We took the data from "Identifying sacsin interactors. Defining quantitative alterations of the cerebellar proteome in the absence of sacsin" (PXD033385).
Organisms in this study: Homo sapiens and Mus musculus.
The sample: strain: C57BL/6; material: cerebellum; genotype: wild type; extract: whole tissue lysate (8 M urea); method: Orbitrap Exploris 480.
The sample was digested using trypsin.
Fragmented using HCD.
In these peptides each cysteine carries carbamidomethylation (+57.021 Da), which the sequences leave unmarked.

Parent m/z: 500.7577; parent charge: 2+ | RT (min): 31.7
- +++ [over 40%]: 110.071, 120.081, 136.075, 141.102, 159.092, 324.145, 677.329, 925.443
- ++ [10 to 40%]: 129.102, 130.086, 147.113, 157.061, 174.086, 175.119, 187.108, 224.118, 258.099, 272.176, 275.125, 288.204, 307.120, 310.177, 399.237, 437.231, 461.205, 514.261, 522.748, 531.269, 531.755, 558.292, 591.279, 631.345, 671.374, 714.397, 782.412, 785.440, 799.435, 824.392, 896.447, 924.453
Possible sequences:
1. NSQLTFYK	high
Chemical formula: C46H69N11O14
Error: -1.7 ppm
Matched intensity: 27%
Bonds covered: 5 of 7
From protein: Spectrin beta chain (Sptb, Q3UGX2)
Taxon: Mus musculus
Measured neutral mass: 999.501 Da
Residues the ladder does not order: N1-S2, T5-F6
Interpreted peaks:
imm F 120.081
y1-H2O 129.102
y1-NH3 130.086
imm Y 136.075
y1 147.113
a2 174.086
y2 310.177
y4 558.292
y5 671.374
y6-NH3 782.412
y6 799.435